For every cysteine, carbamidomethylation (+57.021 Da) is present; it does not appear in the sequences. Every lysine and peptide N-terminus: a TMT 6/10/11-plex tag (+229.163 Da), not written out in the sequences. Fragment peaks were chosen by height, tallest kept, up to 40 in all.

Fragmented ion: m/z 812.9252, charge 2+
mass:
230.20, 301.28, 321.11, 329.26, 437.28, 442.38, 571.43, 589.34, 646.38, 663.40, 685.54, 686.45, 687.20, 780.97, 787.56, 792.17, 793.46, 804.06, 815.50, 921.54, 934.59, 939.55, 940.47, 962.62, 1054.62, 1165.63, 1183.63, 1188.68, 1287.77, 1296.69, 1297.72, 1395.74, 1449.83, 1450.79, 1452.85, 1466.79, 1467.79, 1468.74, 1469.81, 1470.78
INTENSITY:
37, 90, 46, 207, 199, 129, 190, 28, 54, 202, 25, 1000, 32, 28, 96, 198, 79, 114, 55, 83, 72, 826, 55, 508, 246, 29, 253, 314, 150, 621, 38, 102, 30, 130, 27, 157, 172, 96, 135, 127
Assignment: VLEDEFPEVYR
Match confidence: secure, 99%
Chemical formula: C72[13C]4H114N15[15N]O23
Theoretical neutral mass: 1623.8347 Da
Precursor error: +0.7 ppm
Backbone bonds with an ion: 9 of 10
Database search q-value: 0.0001
Protein match: Tubulin epsilon chain (TUBE1, Q9UJT0)
Taxon: Homo sapiens
Precursor neutral mass: 1623.836 Da
Order not fixed by the main ion series: P7-E8
Fragment annotation: 686.45 b4 | 939.55 y7 | 1296.69 y10 | 962.62 b6 | 1188.68 b8 | 1183.63 y9 | 1054.62 y8 | 329.26 b1 | 663.40 y5 | 437.28 y3 | 571.43 b3 | 1287.77 b9 | 1450.79 b10 | 442.38 b2 | 804.06 p-H2O++ | 787.56 a5 | 301.28 a1 | 921.54 y7-H2O | 793.46 y6-NH3 | 934.59 a6 | 815.50 b5 | 940.47 y7 M+1 | 646.38 y5-NH3 | 321.11 y2-NH3 | 1297.72 y10 M+1 | 1165.63 y9-H2O

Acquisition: Species of origin: Homo sapiens. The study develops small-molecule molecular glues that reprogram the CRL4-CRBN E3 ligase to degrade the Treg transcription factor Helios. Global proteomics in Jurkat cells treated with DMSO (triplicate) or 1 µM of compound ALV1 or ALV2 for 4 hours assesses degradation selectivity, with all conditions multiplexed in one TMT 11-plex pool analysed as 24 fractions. Conditions of this sample: run type: fraction series; strain: Jurkat; material: cells; health: T-cell acute lymphoblastic leukemia cell line; time: 4 hours; tmt channels: vehicle (DMSO) x3, ALV1 1 µM, ALV2 1 µM; fraction: 12. Digestion protease: trypsin. How were the spectra acquired? On Orbitrap Fusion Lumos, using CID. Fragment masses are of low resolution, good to about 0.5 m/z.